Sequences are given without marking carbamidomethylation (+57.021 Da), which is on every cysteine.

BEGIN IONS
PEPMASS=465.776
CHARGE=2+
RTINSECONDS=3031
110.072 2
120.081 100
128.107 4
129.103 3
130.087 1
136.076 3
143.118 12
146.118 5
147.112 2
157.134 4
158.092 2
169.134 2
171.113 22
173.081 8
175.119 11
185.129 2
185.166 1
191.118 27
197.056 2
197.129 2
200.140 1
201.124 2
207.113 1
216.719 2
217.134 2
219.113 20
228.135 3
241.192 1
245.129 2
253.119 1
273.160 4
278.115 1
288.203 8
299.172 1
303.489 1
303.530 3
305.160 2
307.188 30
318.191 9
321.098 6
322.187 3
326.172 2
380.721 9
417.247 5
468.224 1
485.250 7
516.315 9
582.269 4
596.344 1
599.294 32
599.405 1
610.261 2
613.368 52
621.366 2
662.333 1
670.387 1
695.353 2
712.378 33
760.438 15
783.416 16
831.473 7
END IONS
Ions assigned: y1 +R = 175.12, y2 +I = 288.20, y3 +E = 417.25, y4 +V = 516.32, y5 +P = 613.37, y5++ = 307.19, y6 +F = 760.44, y6++ = 380.72, y7 +A = 831.47, b2 +VA = 171.11, y1-NH3 = 158.09, y5-NH3 = 596.34, a2 = 143.12, internal-PV-CO = 169.13, internal-AF-CO = 191.12, internal-PV = 197.13, internal-FP-CO = 217.13, internal-AF = 219.11, internal-FP = 245.13, internal-PVE = 326.17, imm(F) = 120.08
ID: VAFPVEIR - 99%
Chemical formula: C44H71N11O11 | Theoretical neutral mass: 929.5335 Da | Bond coverage: 7 of 7 | From protein: Alpha-mannosidase (KB449_02775, A0ABT6TBB3) | Protein positions: 832-839 | Observed mass: 929.537 Da

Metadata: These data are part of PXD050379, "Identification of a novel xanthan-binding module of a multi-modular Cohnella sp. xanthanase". Source species: Cohnella sp. Conditions of this sample: strain: 56 VKM B-36720; genome: JAZDQE000000000; material: culture supernatant (secretome); extract: in-gel tryptic digest. Proteolysis: trypsin. Recorded with HCD fragmentation (instrument: Q Exactive HF).